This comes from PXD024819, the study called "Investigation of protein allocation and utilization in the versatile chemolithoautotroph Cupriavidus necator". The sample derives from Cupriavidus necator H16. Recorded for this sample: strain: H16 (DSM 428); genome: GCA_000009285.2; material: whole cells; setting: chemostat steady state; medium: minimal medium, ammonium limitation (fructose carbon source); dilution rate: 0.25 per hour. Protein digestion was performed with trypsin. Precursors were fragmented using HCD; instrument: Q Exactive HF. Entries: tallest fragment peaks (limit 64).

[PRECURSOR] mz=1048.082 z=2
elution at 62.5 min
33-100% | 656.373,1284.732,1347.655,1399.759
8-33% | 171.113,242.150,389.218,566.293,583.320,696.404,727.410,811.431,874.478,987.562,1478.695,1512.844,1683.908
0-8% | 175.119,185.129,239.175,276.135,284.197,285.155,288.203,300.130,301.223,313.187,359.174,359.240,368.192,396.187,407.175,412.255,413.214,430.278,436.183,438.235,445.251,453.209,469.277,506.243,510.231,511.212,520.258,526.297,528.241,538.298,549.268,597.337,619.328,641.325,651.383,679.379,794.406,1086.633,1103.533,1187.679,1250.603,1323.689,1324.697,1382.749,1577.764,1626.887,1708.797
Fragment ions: 175.119 = y1 +R | 288.203 = y2 +I | 359.240 = y3 +A | 430.278 = y4 +A | 656.373 = y6 +PE | 727.410 = y7 +A | 874.478 = y8 +F | 987.562 = y9 +L | 1086.633 = y10 +V | 1187.679 = y11 +T | 1284.732 = y12 +P | 1399.759 = y13 +D | 1512.844 = y14 +I | 1626.887 = y15 +N | 1683.908 = y16 +G | 171.113 = b2 +VA | 284.197 = b3 +L | 412.255 = b4 +Q | 469.277 = b5 +G | 583.320 = b6 +N | 696.404 = b7 +I | 811.431 = b8 +D | 566.293 = b6-NH3 | 679.379 = b7-NH3 | 794.406 = b8-NH3 | 185.129 = AL internal | 242.150 = LQ internal | 285.155 = GNI internal | 300.130 = QGN internal | 313.187 = ALQ internal | 413.214 = LQGN internal
First choice: VALQGNIDPTVLFAPEAAIR
Match probability: 0.99
PTMs: none; Cleavages seen: 17 of 19; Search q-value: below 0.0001; Source protein: Uroporphyrinogen decarboxylase (hemE, Q0K5N1); Residues: 289-308; Organism: Cupriavidus necator; Observed mass: 2094.149 Da
Likely also present: IFQMVMPFDEATLEAAQR, 2+, precursor 1049.01. Ions: 389.218 = b3 | 445.251 = y4 | 520.258 = b4 | 619.328 = b5 | 1103.533 = y10 | 1250.603 = y11 | 1347.655 = y12 | 1478.695 = y13 | 1577.764 = y14 | 1708.797 = y15